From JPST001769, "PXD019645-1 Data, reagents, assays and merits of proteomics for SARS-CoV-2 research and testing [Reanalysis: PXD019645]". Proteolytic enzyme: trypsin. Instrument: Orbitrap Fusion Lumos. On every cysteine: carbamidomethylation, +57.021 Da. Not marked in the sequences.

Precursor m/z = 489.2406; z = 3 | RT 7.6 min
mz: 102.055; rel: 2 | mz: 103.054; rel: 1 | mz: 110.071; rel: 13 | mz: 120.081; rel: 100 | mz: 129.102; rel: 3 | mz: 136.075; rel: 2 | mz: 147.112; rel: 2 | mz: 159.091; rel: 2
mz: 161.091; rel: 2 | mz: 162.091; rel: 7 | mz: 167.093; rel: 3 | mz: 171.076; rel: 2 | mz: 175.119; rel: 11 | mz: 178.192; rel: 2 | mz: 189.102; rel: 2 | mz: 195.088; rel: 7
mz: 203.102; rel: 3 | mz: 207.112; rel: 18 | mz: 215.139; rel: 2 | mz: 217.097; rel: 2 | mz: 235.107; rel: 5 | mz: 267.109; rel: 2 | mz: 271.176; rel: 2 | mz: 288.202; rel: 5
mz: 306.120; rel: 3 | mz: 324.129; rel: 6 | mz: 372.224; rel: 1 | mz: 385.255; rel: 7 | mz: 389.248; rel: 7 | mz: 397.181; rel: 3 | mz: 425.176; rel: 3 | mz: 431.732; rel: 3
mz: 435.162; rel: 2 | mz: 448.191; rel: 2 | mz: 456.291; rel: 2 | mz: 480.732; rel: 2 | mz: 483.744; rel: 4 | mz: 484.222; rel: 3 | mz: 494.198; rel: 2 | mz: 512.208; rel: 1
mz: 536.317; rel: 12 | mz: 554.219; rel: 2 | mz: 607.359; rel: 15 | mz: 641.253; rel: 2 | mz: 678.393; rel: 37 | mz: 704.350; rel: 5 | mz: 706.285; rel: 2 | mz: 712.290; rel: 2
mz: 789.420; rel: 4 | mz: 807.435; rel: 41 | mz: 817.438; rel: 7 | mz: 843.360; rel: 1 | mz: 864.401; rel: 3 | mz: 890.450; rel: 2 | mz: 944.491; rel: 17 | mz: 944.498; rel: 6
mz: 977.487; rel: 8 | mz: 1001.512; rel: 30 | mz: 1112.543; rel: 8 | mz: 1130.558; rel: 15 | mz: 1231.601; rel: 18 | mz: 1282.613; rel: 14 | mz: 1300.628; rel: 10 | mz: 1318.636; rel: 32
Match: FSTEGHEAAFTIR (confident)
PTMs: none
Theoretical neutral mass: 1464.6997 Da
Neutral mass: 1464.700 Da
Matched peaks: 102.055 is imm(E), 110.071 is imm(H), 120.081 is imm(F), 167.093 is internal GH-CO, 175.119 is y1, 195.088 is internal GH, 207.112 is a2, 215.139 is internal TI, 217.097 is b2-H2O, 235.107 is b2, 267.109 is internal HE, 271.176 is y2-NH3, 288.202 is y2, 306.120 is internal EGH-H2O, 324.129 is internal EGH, 372.224 is y3-NH3, 389.248 is y3, 425.176 is internal TEGH, 536.317 is y4, 607.359 is y5, 678.393 is y6, 789.420 is y7-H2O, 807.435 is y7, 944.498 is y8, 1001.512 is y9, 1112.543 is y10-H2O, 1130.558 is y10, 1231.601 is y11, 1300.628 is y12-H2O, 1318.636 is y12